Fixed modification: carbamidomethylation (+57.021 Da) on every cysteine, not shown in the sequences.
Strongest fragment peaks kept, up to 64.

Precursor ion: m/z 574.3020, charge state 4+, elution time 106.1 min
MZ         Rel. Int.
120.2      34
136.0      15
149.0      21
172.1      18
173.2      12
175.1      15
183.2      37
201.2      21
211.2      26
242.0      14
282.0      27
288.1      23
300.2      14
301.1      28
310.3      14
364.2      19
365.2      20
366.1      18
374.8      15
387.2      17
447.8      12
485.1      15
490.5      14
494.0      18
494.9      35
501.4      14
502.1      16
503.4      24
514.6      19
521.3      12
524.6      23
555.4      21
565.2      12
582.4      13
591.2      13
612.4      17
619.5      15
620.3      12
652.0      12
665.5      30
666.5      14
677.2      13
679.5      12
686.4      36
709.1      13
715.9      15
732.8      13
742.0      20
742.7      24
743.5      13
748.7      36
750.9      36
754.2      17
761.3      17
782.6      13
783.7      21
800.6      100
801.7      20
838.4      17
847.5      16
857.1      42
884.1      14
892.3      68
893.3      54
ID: LPVTALVDQFYAEVEAMGGKR 99%
Mods: none
Elemental formula: C103H164N26O31S
Calculated monoisotopic mass: 2293.1777 Da
Precursor mass error: +0.5 ppm
Share of listed intensity explained: 23%
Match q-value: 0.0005
Order not shown by the fragments: L1-P2, V3-V7, D8-Q9, F10-Y11, A12-E13, V14-E15, A16-K20
Annotation: imm. F = 120.2; imm. Y = 136.0; y1+ = 175.1; a2+ = 183.2; b2+ = 211.2; b3+ or y6++ = 310.3; y10++ = 524.6; y6+ = 619.5; y12++ = 679.5; y14++ = 800.6; b15++ = 838.4; y8+ = 847.5

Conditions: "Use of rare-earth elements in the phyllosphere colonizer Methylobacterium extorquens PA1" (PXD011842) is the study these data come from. Species sampled: Methylorubrum extorquens PA1. The sample: strain: PA1; material: bacterial cells. The protease used was trypsin. Note that the data were acquired on Orbitrap Fusion with HCD fragmentation. Low-resolution MS/MS; allow 0.5 m/z on fragment masses.